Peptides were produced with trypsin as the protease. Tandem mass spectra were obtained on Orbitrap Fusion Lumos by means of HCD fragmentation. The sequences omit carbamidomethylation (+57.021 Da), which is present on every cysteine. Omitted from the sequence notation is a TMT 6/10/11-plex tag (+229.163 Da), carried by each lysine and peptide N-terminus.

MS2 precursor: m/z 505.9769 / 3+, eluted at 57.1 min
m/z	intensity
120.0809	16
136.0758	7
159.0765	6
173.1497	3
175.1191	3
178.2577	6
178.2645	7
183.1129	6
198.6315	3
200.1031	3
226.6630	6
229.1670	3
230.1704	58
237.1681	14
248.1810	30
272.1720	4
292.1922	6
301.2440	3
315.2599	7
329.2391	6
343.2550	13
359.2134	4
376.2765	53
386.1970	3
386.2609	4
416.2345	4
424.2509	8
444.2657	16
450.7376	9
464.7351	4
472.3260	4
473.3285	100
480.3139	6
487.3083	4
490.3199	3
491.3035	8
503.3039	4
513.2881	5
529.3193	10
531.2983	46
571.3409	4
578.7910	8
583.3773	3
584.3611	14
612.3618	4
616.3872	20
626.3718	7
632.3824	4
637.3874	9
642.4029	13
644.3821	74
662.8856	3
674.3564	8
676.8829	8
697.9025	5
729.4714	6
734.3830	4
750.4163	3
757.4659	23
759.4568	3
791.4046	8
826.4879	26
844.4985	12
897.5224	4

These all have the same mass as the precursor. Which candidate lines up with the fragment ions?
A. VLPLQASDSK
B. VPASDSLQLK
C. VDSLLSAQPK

The answer is C, VDSLLSAQPK. Matched b and y ions stand at 2 for A, 3 for B and 10 for C.

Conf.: 99%
Assigned peaks: int. SA 159.08, int. AQ 200.10, cleaved tag 230.17, y2^2 237.17, a1 301.24, b1 329.24, y1 376.28, b2 444.27, y2 473.33, a3 503.30, b3-H2O 513.29, b3 531.30, y3-H2O 583.38, y3-NH3 584.36, a4 616.39, b4-H2O 626.37, b4 644.38, a5 729.47, b5 757.47, y5 759.46, b6-H2O 826.49, b6 844.50, b7-H2O 897.52